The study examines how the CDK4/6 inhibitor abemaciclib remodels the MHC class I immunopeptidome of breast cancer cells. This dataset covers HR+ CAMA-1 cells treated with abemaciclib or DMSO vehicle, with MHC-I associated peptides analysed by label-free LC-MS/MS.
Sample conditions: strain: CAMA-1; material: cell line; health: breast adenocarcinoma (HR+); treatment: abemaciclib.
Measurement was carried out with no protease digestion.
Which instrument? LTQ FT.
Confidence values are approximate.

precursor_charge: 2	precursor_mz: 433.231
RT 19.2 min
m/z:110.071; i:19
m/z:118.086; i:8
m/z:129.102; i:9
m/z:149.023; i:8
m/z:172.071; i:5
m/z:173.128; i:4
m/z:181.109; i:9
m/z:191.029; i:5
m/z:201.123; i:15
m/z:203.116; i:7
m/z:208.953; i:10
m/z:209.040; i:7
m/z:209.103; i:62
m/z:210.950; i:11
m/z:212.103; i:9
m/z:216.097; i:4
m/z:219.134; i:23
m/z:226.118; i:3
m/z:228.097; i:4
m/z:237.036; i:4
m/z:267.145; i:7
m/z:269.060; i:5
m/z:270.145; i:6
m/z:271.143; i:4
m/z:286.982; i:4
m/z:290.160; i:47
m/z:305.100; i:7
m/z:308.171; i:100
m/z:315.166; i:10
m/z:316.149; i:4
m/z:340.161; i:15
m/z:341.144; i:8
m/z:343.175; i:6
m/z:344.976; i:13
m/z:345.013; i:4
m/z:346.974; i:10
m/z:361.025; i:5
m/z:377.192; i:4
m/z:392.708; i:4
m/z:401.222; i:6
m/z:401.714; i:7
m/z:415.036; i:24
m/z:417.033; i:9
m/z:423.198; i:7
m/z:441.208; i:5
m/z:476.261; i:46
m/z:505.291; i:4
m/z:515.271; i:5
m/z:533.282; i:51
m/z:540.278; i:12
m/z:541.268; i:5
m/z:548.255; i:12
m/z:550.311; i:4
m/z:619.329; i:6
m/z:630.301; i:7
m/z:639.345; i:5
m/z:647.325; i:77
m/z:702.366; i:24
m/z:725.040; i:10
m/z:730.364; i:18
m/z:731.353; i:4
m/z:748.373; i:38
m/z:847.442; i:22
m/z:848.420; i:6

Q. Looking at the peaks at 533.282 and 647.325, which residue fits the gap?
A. The difference is 114.043, which corresponds to asparagine (N), residue mass 114.043.

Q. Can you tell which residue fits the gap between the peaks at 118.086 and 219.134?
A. The gap comes to 101.048. The residue that fits is threonine (T), residue mass 101.048.

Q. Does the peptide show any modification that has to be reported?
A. Nope.

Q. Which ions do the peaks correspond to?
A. {"118.09": "y1", "219.13": "y2", "209.10": "b2", "308.17": "b3", "203.12": "b4^2", "476.26": "b5", "533.28": "b6", "267.15": "b6^2", "647.33": "b7", "748.37": "b8", "201.12": "y2-H2O", "315.17": "y3-H2O", "316.15": "y3-NH3", "540.28": "y6-H2O", "639.35": "y7-H2O", "290.16": "b3-H2O", "515.27": "b6-H2O", "630.30": "b7-NH3", "730.36": "b8-H2O", "731.35": "b8-NH3", "181.11": "a2", "505.29": "a6", "619.33": "a7", "172.07": "int. GN", "216.10": "int. NT", "226.12": "int. PAG", "340.16": "int. PAGN", "441.21": "int. PAGNT", "110.07": "Imm-H"}

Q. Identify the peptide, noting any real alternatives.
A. HAVPAGNTV
P(correct): 99%

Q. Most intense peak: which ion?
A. The ion observed at m/z 308.171 is b3. It represents the first 3 residues (HAV), charge 1+.